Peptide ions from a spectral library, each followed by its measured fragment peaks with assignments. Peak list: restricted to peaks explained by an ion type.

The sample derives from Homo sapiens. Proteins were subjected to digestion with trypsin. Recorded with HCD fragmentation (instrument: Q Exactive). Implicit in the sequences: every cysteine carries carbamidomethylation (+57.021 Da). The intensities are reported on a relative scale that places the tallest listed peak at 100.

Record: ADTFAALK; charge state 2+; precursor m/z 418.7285
120.081;48.5 F immonium
129.103;12.0 y1-H2O
130.087;8.3 y1-NH3
147.113;21.9 y1
159.077;13.9 a2
187.072;26.6 b2
260.198;26.5 y2
331.235;9.4 y3
374.204;21.8 y7-H2O++
391.198;8.5 TFAA internal
402.272;29.1 y4
549.340;23.0 y5
632.373;100.0 y6-H2O
650.386;56.2 y6
765.411;8.3 y7
Conf.: 99%

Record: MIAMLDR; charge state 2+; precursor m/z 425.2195
104.053;14.3 M immonium
175.118;17.2 y1
185.128;2.0 IA internal
203.084;1.6 AM internal
217.136;78.0 a2
245.132;14.6 b2
316.168;2.8 b3
403.230;3.8 y3
534.268;14.5 y4
605.305;100.0 y5
718.386;13.8 y6
Conf.: 98%